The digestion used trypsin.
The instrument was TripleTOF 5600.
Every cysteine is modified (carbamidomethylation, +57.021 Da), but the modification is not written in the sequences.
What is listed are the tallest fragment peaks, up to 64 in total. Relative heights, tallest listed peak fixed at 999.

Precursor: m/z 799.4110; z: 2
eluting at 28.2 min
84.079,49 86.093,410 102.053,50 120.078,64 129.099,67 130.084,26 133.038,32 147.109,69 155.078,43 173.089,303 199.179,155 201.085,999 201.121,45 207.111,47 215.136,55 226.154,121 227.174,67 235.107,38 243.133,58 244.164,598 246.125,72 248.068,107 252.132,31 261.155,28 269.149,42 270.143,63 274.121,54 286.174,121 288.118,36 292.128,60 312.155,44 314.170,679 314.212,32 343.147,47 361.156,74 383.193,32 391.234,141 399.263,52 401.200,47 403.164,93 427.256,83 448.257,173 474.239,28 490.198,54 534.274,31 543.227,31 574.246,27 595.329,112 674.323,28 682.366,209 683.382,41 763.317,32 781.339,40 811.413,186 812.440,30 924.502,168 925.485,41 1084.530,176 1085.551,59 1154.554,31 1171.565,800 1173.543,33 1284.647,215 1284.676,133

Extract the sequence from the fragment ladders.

In neutral form, the 2+ precursor at m/z 799.4110 has a mass of 1596.807 Da.

Starting from water plus a proton (19.018), the y series reads from the C-terminus:
y2 244.164: +225.146 = possibly K + P
y3 391.234: +147.070 = F
y4 448.257: +57.023 = G
y5 595.329: +147.072 = F
y6 682.366: +87.037 = S
y7 811.413: +129.047 = E
y8 924.502: +113.089 = L/I
y9 1084.530: +160.028 = C(+57.02)
y10 1171.565: +87.035 = S
y11 1284.647: +113.082 = L/I
Remaining mass between the last y ion and MH+: 313.17 = a gap, left open

b ladder (N-terminus first), start = proton (1.007):
b2 201.085: +200.078 = possibly A + E
b3 314.170: +113.085 = L/I
b4 427.256: +113.086 = L/I
b6 674.323: +247.067 = possibly C(+57.02) + S

Together the steps give [200.078]LLSCLESFGF[225.146], with each open stretch written as its mass. Read L as L or I.

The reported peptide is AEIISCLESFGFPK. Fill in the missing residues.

200.078 = AE (calculated 200.080)
225.146 = PK (calculated 225.148)
Whole peptide: calculated 1596.786 Da, measured 1596.807.

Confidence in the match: near certain, 99%
Labelled peaks: 201.085 is b(2), 1171.565 is y(10), 314.170 is b(3), 244.164 is y(2), 86.093 is imm. L/I, 173.089 is a(2), 1284.647 is y(11), 682.366 is y(6), 811.413 is y(7), 1084.530 is y(9), 448.257 is y(4), 924.502 is y(8), 391.234 is y(3), 286.174 is a(3), 595.329 is y(5), 427.256 is b(4), 361.156 is ISC internal, 490.198 is SCLE internal, 399.263 is a(4), 343.147 is ISC-H2O internal, 235.107 is SF internal, 314.212 is IIS internal, 474.239 is IISC internal, 674.323 is b(6)